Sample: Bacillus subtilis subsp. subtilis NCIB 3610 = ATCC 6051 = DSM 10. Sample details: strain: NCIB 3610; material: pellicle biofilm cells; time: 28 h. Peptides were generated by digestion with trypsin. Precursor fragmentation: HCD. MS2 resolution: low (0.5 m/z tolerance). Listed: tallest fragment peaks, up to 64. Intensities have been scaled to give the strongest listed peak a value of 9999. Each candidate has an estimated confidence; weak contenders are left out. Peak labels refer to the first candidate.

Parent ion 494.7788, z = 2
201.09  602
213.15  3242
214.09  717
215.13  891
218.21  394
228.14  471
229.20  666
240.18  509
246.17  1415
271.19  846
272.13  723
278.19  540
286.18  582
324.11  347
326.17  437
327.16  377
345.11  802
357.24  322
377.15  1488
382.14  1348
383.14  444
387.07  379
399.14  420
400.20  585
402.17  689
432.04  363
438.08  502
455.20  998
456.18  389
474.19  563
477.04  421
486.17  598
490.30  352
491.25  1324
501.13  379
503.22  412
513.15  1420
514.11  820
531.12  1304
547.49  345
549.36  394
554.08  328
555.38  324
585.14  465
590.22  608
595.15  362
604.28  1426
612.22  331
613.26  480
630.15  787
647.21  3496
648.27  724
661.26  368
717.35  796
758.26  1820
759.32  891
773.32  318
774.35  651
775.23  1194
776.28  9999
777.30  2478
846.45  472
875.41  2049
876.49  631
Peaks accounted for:
  278.19 y2
  357.24 a4
  377.15 y3
  490.30 y4
  604.28 y6
  612.22 b7
  717.35 y7
  846.45 y8
What it could be: {"AAELGGIVMK": "90%"}
Modified residues: none; Calculated mass: 987.5423 Da; Precursor mass error: +0.8 ppm; Share of listed intensity explained: 9%; Bonds covered: 6 of 9; From protein: Acetyl-CoA acetyltransferase (mmgA, P45855); Protein positions: 26-35; Species: Bacillus subtilis